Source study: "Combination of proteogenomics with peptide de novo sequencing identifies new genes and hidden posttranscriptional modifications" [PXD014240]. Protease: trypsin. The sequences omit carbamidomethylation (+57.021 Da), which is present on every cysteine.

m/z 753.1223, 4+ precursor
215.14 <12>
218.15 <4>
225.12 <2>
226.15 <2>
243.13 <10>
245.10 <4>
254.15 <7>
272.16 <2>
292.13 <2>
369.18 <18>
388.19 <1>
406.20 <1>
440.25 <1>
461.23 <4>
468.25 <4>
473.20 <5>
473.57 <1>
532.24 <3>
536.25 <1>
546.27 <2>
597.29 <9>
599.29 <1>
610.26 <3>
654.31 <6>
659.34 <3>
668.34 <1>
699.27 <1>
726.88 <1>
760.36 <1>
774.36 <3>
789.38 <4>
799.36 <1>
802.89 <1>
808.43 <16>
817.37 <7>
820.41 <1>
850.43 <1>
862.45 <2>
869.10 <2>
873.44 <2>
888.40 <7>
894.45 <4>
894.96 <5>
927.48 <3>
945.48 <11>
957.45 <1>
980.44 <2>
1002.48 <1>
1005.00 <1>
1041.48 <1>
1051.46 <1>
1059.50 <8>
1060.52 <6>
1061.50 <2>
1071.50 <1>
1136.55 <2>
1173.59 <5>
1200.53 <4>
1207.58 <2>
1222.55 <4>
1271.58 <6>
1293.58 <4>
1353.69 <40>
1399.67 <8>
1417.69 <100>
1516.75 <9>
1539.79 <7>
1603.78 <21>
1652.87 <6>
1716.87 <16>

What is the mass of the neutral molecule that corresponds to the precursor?
3008.460 Da, i.e. (m/z − 1.00728) × 4.

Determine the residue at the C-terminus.
The residue is lysine (K).

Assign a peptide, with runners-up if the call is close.
EIYPGVDVEGYALSVPM[Oxidation]LDHPIHNEAK [0.99]

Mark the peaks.
215.14: a2
218.15: y2
225.12: b2-H2O
243.13: b2
245.10: internal PM[Oxidation]
254.15: internal PGV
272.16: internal ALS
292.13: internal GYA
369.18: internal PGVD
388.19: b3-H2O
406.20: b3
461.23: y4
468.25: internal PGVDV
597.29: internal PGVDVE
610.26: internal PM[Oxidation]LDH
659.34: b6
774.36: b7
808.43: y7
850.43: b23+++
873.44: b8
894.45: y16++
927.48: y8-H2O
945.48: y8
1002.48: b9
1041.48: b10-H2O
1059.50: b10
1060.52: y9
1173.59: y10
1222.55: b11
1293.58: b12
1353.69: y12-CH4SO
1399.67: y12-H2O
1417.69: y12
1516.75: y13
1539.79: y14-CH4SO
1603.78: y14
1652.87: y15-CH4SO
1716.87: y15

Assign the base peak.
m/z: 1417.69 | Ion: y12 | Description: the last 12 residues (PMLDHPIHNEAK), charge 1+

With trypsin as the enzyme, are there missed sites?
None.